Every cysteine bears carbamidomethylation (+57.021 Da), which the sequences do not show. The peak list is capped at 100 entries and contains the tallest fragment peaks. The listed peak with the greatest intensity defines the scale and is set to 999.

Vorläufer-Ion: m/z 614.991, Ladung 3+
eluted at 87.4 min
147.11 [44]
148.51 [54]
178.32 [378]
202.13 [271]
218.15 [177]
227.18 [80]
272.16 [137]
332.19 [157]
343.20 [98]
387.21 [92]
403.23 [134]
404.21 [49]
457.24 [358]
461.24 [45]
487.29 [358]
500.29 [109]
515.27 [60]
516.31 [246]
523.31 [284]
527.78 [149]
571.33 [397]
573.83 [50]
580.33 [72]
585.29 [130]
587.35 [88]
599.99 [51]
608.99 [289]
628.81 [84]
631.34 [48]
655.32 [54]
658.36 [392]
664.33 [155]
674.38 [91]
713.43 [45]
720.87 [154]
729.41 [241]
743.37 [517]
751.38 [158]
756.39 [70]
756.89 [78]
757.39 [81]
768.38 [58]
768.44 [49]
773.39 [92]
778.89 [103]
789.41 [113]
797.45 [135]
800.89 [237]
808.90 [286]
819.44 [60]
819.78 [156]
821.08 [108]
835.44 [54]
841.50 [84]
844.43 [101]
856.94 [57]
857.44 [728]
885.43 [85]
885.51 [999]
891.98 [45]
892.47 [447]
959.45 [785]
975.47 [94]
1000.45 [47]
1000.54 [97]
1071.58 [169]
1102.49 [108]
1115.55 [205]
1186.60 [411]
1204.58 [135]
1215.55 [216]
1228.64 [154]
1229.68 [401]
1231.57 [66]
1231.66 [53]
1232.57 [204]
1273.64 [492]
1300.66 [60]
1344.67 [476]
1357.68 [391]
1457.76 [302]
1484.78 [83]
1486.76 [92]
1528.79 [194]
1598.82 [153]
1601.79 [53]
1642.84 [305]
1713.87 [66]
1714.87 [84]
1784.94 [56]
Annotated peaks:
147.11 → y1 +K
218.15 → y2 +A
332.19 → y3 +N
403.23 → y4 +A
516.31 → y5 +L
587.35 → y6 +A
674.38 → y7 +S
789.41 → y8 +D
975.47 → y10 +DA
751.38 → y14++
808.90 → y15++ +D
202.13 → z2 +AK
387.21 → z4 +AN
500.29 → z5 +L
571.33 → z6 +A
658.36 → z7 +S
773.39 → z8 +D
844.43 → z9 +A
959.45 → z10 +D
1115.55 → z11 +R
1228.64 → z12 +I
1357.68 → z13 +E
743.37 → z14++ +Q
800.89 → z15++ +D
227.18 → b2 +IL
527.78 → b9++
585.29 → b10++ +D
628.81 → b11++ +S
664.33 → b12++ +A
720.87 → b13++ +L
756.39 → b14++ +A
487.29 → c4
729.41 → c6 +EI
885.51 → c7 +R
1000.54 → c8 +D
1071.58 → c9 +A
1186.60 → c10 +D
1273.64 → c11 +S
1344.67 → c12 +A
1457.76 → c13 +L
1528.79 → c14 +A
1642.84 → c15 +N
1713.87 → c16 +A
857.44 → c16++
655.32 → b12-H2O++
608.99 → parent-H2O+++
272.16 → int. SAL
343.20 → int. SALA
756.89 → b14++ iso1
757.39 → b14++ iso2
1714.87 → c16 iso1
Ranked matches:
- ILDQEIRDADSALANAK (99%)
Chemical formula: C77H131N23O29 | Theoretical neutral mass: 1841.9483 Da | Bonds covered: 15 of 16 | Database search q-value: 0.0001 | Neutral mass: 1841.951 Da | Order not fixed by the main ion series: none

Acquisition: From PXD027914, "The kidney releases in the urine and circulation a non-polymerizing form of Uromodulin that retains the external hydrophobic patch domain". Experimental condition: organism: Homo sapiens; method: Orbitrap Fusion Lumos, trypsin digest, EThcD. Digestion protease: trypsin. The technique used to fragment the peptides was EThcD.